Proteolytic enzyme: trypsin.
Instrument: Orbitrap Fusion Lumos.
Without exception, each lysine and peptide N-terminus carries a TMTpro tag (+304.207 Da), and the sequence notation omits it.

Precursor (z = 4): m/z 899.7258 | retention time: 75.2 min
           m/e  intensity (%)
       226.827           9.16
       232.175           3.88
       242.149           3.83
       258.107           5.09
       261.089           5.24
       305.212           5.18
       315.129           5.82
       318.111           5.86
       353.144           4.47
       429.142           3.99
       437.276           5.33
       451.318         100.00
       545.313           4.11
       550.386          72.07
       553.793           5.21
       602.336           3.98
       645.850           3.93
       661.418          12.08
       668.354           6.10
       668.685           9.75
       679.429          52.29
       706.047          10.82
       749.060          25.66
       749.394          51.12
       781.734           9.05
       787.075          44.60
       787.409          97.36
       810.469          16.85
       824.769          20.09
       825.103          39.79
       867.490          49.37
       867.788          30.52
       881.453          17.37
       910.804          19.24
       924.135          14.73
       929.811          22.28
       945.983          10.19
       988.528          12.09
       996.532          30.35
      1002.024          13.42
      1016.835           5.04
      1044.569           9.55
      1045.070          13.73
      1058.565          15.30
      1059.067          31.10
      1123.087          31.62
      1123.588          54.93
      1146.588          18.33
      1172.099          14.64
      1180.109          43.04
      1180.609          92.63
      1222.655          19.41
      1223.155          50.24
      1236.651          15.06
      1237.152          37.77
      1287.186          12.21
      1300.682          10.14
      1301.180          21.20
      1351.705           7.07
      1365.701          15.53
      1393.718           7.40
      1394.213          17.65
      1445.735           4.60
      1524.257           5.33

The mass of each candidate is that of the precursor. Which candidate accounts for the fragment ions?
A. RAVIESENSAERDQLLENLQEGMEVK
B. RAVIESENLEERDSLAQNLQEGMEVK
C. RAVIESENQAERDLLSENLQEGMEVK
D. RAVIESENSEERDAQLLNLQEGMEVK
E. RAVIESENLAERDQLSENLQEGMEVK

RAVIESENSAERDQLLENLQEGMEVK, candidate A.

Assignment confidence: 99%
Fragment matches: internal-QL = 242.149, internal-QE = 258.107, internal-ME = 261.089, cleaved tag = 305.212, internal-QEG = 315.129, internal-EGM = 318.111, b5++ = 437.276, y1 = 451.318, b7++ = 545.313, y2 = 550.386, y7-H2O++ = 553.793, b8++ = 602.336, b9++ = 645.850, y3-H2O = 661.418, b15+++ = 668.354, b15+++ iso1 = 668.685, y3 = 679.429, b16+++ = 706.047, b17+++ = 749.060, b17+++ iso1 = 749.394, b18+++ = 787.075, b18+++ iso1 = 787.409, y4 = 810.469, b19+++ = 824.769, b19+++ iso1 = 825.103, y5 = 867.490, b13++ = 881.453, y6 = 996.532, b15++ = 1002.024, b16++ = 1058.565, b16++ iso1 = 1059.067, b17++ = 1123.087, b17++ iso1 = 1123.588, b18++ = 1180.109, b18++ iso1 = 1180.609, b19++ = 1236.651, b19++ iso1 = 1237.152, b20++ = 1300.682, b20++ iso1 = 1301.180, y9 = 1351.705, b22++ = 1393.718, b22++ iso1 = 1394.213, y24-NH3++ = 1524.257